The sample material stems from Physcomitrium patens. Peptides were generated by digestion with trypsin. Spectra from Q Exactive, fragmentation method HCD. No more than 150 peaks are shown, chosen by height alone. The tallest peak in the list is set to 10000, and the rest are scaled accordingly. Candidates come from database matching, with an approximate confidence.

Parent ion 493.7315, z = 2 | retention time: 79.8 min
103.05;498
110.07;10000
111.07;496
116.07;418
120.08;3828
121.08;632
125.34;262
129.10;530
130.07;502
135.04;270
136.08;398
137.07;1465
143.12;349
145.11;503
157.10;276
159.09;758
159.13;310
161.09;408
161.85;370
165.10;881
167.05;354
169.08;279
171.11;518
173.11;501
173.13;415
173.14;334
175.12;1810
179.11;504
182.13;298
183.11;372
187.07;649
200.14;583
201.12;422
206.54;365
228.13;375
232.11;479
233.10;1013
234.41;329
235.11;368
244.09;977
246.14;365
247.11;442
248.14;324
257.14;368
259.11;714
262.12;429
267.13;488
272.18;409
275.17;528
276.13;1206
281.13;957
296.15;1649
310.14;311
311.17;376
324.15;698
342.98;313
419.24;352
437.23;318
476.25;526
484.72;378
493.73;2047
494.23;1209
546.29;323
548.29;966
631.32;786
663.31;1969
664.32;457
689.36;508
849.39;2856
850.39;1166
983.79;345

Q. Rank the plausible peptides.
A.
- HWDEMLR, probability 98%

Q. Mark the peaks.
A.
| m/z | ion |
|---|---|
| 110.07 | imm(H) |
| 111.07 | imm(H) isotope |
| 159.09 | imm(W) |
| 175.12 | y1 |
| 296.15 | a2 |
| 324.15 | b2 |
| 419.24 | y3 |
| 484.72 | precursor-H2O++ |
| 493.73 | precursor++ |
| 494.23 | precursor++ isotope |
| 548.29 | y4 |
| 663.31 | y5 |
| 664.32 | y5 isotope |
| 849.39 | y6 |
| 850.39 | y6 isotope |